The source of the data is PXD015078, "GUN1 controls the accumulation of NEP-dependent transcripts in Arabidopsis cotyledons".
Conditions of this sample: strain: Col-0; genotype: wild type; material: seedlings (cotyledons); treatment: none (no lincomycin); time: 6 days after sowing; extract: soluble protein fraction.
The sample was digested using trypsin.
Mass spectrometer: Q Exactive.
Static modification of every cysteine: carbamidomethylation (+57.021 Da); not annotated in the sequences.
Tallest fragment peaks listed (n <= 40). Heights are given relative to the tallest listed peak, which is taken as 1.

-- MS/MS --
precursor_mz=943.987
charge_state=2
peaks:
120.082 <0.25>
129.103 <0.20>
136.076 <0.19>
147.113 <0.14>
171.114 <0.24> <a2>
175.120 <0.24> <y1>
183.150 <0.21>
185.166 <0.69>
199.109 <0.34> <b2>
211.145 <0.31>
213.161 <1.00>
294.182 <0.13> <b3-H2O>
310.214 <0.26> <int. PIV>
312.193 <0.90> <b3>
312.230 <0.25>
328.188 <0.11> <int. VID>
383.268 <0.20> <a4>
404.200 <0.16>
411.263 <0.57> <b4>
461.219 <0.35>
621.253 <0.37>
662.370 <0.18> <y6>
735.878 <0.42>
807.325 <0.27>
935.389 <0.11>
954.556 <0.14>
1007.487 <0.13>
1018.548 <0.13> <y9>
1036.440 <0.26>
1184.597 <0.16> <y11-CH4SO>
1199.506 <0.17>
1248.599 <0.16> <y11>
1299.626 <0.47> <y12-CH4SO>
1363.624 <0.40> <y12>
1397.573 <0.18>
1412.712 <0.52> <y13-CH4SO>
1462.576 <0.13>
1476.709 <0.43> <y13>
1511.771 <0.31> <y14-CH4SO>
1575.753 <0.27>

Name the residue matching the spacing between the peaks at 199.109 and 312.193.
That is a gap of 113.084, so it matches leucine or isoleucine (L/I) (residue mass 113.084).

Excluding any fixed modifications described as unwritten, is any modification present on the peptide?
Yes - oxidation on M14.

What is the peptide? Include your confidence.
TPIVIDDDNELGLM[Oxidation]AVR
Probability correct: 99%
Other candidates: none

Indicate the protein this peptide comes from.
Indole glucosinolate O-methyltransferase 4 (IGMT4, Q9LPU8), residues 15 to 31; the same sequence is also encoded elsewhere (other genes: 2).

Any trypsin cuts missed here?
None present.

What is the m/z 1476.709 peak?
m/z 1476.709, ion y13, the last 13 residues (IDDDNELGLMAVR), charge 1+.